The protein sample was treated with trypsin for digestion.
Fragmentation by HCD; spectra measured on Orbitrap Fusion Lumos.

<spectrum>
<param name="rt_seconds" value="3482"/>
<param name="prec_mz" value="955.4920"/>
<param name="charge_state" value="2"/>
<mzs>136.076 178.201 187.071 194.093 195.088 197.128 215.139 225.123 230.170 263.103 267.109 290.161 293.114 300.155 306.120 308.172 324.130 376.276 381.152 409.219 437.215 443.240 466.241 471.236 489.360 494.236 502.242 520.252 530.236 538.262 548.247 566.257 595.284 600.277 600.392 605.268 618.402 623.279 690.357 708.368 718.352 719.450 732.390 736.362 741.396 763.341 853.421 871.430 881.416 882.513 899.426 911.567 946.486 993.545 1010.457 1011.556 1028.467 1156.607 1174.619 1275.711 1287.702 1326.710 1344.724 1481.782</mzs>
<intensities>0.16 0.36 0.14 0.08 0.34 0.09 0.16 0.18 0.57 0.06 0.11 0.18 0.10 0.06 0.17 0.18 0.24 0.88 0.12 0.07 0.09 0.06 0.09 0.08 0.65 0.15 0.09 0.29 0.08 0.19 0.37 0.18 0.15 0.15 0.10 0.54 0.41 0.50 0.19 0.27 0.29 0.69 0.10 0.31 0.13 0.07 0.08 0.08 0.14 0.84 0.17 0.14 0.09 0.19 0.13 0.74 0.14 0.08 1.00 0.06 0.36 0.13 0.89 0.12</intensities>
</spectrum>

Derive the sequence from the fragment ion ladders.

Neutral precursor mass: 1908.969 Da, from m/z 955.4920 at charge 2+.

y ions, from the C-terminus, starting at water plus a proton (19.018):
y1 376.276: +357.258 = K(+229.16)
y2 489.360: +113.084 = L/I
y3 618.402: +129.042 = E
y4 719.450: +101.048 = T
y5 882.513: +163.063 = Y
y6 1011.556: +129.043 = E
y7 1174.619: +163.063 = Y
y8 1287.702: +113.083 = L/I
y9 1344.724: +57.022 = G
y10 1481.782: +137.058 = H
Interval from the last y ion to the full peptide (MH+): 428.19 = an unassigned stretch

Start at 1.007 (a proton) and follow the b series from the N-terminus:
b? 300.155: +299.148 = possibly L/I + W
b? 566.257: +266.102 = possibly E + H
b? 623.279: +57.022 = G
b? 736.362: +113.083 = L/I
b? 899.426: +163.064 = Y
b? 1028.467: +129.041 = E

The complement of y 1481.782 lies 129.05 from b 300.155: E

The steps fix (299.148 Da)EHGLYEYTELK(tmt), where a mass stands for residues that they leave open. Any L could be I.

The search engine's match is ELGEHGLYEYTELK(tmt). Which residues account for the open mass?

299.148 Da is ELG, whose residues add up to 299.148.
Whole peptide: calculated 1908.967 Da, measured 1908.969.

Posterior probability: 99%
Assignments: y7 = 1174.619 | y9 = 1344.724 | y1 = 376.276 | y5 = 882.513 | y6 = 1011.556 | y4 = 719.450 | y2 = 489.360 | tag ion = 230.170 | b6-H2O = 605.268 | b6 = 623.279 | y3 = 618.402 | b5-H2O = 548.247 | y8 = 1287.702 | internal HG = 195.088 | b7 = 736.362 | b7-H2O = 718.352 | a7 = 708.368 | internal GEH = 324.130 | a5 = 538.262 | y6-H2O = 993.545 | b5 = 566.257 | internal HGL = 308.172 | b2-H2O = 225.123 | internal GEH-H2O = 306.120 | b8 = 899.426 | Imm-Y = 136.076 | a2 = 215.139 | a6 = 595.284 | b8-H2O = 881.416 | internal GE = 187.071 | b9 = 1028.467 | y10(2+) = 741.396 | y9-H2O = 1326.710 | b9-H2O = 1010.457 | internal GEHG = 381.152 | y10 = 1481.782 | internal EH = 267.109 | y3-H2O = 600.392 | internal YE = 293.114 | y10-H2O(2+) = 732.390 | internal LGEH = 437.215 | p-H2O(2+) = 946.486 | internal HGLY = 471.236 | a8 = 871.430 | y7-H2O = 1156.607 | b3 = 300.155